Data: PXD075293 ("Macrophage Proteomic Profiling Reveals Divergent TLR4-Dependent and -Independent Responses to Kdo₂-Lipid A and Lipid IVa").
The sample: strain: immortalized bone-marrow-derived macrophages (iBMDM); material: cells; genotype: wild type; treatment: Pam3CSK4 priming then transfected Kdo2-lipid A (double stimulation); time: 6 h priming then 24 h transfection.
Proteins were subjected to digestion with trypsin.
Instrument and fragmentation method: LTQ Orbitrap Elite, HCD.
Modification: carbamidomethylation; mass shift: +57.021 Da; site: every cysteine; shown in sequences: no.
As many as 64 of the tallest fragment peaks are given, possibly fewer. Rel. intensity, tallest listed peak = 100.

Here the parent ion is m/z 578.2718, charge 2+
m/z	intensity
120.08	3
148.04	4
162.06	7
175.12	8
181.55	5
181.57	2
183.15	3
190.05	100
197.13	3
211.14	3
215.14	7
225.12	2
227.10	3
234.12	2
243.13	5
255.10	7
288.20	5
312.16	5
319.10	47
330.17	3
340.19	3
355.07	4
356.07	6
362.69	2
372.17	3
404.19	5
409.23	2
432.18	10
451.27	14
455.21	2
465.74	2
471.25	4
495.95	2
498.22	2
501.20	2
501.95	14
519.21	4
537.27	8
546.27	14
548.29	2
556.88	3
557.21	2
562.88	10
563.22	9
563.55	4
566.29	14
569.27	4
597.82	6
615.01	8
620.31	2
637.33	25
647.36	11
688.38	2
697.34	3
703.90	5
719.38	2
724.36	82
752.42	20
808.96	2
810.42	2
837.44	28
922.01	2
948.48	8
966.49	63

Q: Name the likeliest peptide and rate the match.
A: (ac)-M(ox)ELSADYLR
P(correct): 0.99

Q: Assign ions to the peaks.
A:
190.05: b1
724.36: y6
966.49: y8
319.10: b2
837.44: y7
637.33: y5
566.29: y4
546.27: precursor-64^2
451.27: y3
432.18: b3
175.12: y1
948.48: y8-18
255.10: b2-64
162.06: a1
312.16: internal ELS-18
404.19: a3
288.20: y2
569.27: precursor-18^2
519.21: b4
330.17: internal ELS
620.31: y5-17
362.69: y6^2
501.20: b4-18
455.21: b4-64
Likely interfering peptide: IEEVPELPLVVEDKVEGYKK, charge 4, m/z 579.07; its peaks: b2 243.13, b3 372.17, b4 471.25, b6 697.34, b7 810.42